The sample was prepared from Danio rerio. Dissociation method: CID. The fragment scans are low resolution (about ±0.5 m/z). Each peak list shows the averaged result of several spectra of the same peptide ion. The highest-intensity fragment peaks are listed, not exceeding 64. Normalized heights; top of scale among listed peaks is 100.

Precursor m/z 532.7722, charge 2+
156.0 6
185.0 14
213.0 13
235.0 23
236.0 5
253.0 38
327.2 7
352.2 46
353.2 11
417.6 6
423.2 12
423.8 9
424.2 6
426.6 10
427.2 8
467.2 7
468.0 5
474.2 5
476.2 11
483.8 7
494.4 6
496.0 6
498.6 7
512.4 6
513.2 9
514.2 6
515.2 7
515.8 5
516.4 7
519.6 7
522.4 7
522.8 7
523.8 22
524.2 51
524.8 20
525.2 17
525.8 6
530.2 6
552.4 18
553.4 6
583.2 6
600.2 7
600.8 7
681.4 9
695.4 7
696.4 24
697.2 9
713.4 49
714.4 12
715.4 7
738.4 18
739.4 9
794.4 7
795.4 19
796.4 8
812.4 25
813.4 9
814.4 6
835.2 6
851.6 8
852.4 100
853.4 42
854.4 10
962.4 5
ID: IVNGEEAVPH
Assignment confidence: very high
Formula: C46H73N13O16 | Monoisotopic mass: 1063.5298 Da | Explained intensity: 62% | Backbone bonds with an ion: 9 of 9 | Order taken from the database: none
What each peak is: 156.0: y1; 253.0: y2; 352.2: y3; 423.2: y4; 552.4: y5; 681.4: y6; 738.4: y7; 852.4: y8; 476.2: y9++; 327.2: b3; 513.2: b5; 713.4: b7; 812.4: b8; 695.4: b7-H2O; 696.4: b7-NH3; 794.4: b8-H2O; 795.4: b8-NH3; 524.2: p-H2O++; 353.2: y3 iso1; 553.4: y5 iso1; 714.4: b7 iso1; 739.4: y7 iso1; 796.4: b8-NH3 iso1; 813.4: b8 iso1; 853.4: y8 iso1